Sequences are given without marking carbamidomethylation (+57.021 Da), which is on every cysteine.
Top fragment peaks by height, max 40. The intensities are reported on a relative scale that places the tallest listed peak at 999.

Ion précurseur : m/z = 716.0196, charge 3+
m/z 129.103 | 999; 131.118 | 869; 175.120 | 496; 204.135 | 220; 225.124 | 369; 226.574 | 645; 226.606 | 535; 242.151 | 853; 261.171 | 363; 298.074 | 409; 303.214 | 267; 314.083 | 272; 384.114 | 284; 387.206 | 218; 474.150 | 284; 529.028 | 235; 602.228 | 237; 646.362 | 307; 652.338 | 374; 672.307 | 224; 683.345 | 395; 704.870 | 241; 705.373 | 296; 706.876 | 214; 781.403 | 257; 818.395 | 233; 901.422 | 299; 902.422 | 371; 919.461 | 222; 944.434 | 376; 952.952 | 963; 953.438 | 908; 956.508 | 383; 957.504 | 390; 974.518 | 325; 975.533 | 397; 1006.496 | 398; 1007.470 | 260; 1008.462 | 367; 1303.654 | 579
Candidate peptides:
- LQNDDEKPSISTGDDIDRK - fairly confident, 90%
Formula: C87H144N26O37
Precursor error: +8.6 ppm
Matched intensity: 44%
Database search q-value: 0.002
Precursor neutral mass: 2145.037 Da
Stretches of unproven order: L1-Q2, N3-K7, P8-I10, G13-D14, D15-D17, R18-K19
Matched peaks: {"y1-H2O": 129.103, "b2-NH3": 225.124, "b2": 242.151, "y2": 303.214, "int(NDDE)": 474.150, "y5": 646.362, "y12 2+": 652.338, "y7": 818.395, "y8-H2O": 901.422, "y8-NH3": 902.422, "y8": 919.461, "y17-NH3 2+": 944.434, "y17 2+": 952.952, "y9": 1006.496, "y18-NH3 2+": 1008.462, "y12": 1303.654}

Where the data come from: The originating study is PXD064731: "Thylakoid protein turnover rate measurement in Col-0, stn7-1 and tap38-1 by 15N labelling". Source organism: Arabidopsis thaliana. Conditions of this sample: strain: Col-0; genotype: wild type; treatment: 15N metabolic labelling. Enzyme: trypsin. The measurements used Orbitrap Exploris 240 as the mass spectrometer and HCD for fragmentation.